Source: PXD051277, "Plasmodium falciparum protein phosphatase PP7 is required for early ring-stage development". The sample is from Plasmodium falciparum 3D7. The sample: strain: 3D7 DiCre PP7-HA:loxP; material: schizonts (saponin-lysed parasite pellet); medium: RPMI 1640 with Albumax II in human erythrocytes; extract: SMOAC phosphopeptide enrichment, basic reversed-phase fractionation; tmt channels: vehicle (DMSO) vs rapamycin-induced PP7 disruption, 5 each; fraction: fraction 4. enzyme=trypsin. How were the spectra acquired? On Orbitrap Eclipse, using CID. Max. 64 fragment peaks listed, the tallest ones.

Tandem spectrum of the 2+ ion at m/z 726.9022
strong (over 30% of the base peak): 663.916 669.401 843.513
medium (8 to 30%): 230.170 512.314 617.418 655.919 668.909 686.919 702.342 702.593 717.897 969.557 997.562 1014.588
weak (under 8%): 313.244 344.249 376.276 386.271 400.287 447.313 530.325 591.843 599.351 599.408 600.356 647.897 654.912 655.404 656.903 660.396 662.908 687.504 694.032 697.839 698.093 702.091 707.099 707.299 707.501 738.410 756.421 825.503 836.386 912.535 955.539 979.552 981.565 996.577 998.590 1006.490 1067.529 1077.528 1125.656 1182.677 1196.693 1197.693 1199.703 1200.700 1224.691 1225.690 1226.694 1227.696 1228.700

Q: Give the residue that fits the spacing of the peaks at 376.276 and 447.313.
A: The spacing of 71.037 matches alanine (A), whose residue mass is 71.037.

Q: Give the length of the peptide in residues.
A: The peptide is 9 residues long.

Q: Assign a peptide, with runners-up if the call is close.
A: [+229.1629]-RGS[+79.9663]PEGLAK[+229.1629] (high, 99%)

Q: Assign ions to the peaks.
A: {"whole tag": 230.17, "y1": 376.28, "b1": 386.27, "y2": 447.31, "b3-98": 512.31, "y4-18": 599.41, "y4": 617.42, "prec-18^2": 717.90, "b5-98": 738.41, "y6-18": 825.50, "b5": 836.39, "y6": 843.51, "y7-98": 912.54, "y8-98": 969.56, "b8-98": 979.55, "b7": 1006.49, "y8": 1067.53, "b8": 1077.53}

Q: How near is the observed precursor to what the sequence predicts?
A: m/z (calc) = 726.9024; error = -0.3 ppm.